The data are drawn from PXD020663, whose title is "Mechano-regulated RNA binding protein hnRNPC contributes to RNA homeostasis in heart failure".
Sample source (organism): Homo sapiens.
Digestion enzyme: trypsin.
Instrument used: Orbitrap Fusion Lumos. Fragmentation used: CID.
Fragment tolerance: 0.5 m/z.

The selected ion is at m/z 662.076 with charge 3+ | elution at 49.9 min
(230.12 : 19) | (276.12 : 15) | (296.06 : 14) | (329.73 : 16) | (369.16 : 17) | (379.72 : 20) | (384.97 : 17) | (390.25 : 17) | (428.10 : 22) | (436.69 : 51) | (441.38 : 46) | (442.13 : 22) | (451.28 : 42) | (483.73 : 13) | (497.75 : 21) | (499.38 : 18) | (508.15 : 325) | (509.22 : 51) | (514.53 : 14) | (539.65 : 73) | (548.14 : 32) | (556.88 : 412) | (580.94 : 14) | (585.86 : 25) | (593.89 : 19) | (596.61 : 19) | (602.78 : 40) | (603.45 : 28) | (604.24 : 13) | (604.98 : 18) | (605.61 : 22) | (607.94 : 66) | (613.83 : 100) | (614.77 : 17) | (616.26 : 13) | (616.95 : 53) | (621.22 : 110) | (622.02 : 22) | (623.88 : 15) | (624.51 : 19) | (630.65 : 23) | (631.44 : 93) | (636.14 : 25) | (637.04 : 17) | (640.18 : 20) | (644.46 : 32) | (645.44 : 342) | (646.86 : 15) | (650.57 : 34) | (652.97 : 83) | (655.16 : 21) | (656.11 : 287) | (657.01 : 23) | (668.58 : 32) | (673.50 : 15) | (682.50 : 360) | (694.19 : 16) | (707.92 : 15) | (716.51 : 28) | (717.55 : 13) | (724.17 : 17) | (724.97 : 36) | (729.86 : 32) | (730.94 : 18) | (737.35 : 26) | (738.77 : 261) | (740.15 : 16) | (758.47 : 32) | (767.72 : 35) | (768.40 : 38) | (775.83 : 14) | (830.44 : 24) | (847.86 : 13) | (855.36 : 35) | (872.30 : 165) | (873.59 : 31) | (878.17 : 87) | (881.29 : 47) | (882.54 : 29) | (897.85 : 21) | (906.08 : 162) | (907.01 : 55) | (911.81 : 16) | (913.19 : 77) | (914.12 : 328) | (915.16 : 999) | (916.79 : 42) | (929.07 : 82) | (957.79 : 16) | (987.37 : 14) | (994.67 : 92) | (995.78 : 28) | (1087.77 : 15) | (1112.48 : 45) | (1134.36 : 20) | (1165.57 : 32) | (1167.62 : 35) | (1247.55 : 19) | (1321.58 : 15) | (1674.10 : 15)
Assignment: [TMTpro]-K[TMTpro]LFDNHLGK[TMTpro] (99%)
Chemical formula: C73[13C]21H153N17[15N]6O22 | Calculated monoisotopic mass: 1983.2087 Da | Bond coverage: 7 of 8 | From protein: Myosin-7 (MYH7, P12883) | Location: 551-559 | Organism: Homo sapiens
Labelled peaks: {"451.28": "y1", "508.15": "y2", "621.22": "y3", "872.30": "y5", "436.69": "y5++", "1134.36": "y7", "737.35": "b1", "1112.48": "b4", "556.88": "b4++", "613.83": "b5++", "682.50": "b6++", "738.77": "b7++", "855.36": "y5-NH3", "729.86": "b7-H2O++", "656.11": "p-H2O+++", "509.22": "y2 13C", "622.02": "y3 13C"}